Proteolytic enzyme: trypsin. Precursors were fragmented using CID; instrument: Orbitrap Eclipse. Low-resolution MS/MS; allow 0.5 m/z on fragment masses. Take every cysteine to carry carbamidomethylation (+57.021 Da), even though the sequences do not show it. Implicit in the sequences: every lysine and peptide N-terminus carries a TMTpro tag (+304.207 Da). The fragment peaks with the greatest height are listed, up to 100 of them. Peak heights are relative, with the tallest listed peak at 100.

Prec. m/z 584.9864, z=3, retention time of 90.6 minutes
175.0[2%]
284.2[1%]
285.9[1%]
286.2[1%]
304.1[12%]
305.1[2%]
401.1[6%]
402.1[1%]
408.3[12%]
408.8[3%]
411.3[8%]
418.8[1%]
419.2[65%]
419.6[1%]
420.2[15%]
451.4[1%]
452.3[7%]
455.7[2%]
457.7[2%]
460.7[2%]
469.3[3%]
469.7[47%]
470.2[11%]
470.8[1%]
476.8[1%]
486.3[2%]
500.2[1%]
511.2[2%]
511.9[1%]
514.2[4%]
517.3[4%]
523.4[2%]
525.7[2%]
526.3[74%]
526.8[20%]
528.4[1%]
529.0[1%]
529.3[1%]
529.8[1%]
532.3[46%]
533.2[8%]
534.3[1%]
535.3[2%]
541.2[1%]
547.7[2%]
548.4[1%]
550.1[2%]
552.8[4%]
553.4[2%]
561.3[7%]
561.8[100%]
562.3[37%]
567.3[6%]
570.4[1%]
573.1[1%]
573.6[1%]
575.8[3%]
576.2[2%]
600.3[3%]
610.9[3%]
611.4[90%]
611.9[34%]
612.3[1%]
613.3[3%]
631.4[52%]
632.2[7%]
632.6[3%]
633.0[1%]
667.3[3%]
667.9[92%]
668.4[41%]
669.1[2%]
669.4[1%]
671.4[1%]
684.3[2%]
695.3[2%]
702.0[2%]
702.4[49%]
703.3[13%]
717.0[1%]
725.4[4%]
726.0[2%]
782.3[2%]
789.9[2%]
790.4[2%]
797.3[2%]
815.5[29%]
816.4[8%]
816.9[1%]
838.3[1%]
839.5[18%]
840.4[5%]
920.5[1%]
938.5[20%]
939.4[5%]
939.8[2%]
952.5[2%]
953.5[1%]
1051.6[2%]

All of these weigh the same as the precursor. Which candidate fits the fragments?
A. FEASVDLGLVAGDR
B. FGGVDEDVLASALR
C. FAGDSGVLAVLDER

Answer: C (FAGDSGVLAVLDER).

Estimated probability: 0.99
Explained peaks: y2 304.1; y3-H2O 401.1; y3-H2O 13C 402.1; y7++ 408.3; y3 419.2; b1 452.3; y8++ 457.7; b7++ 469.7; y4-H2O 514.2; b8-H2O++ 517.3; b2 523.4; b8++ 526.3; y4 532.3; y4 13C 533.2; b9-H2O++ 552.8; b9++ 561.8; b10++ 611.4; y5-H2O 613.3; y5 631.4; b11++ 667.9; y6 702.4; y6 13C 703.3; b12++ 725.4; b13++ 789.9; y7 815.5; y7 13C 816.4; b6 839.5; b6 13C 840.4; b7 938.5; b7 13C 939.4; b8 1051.6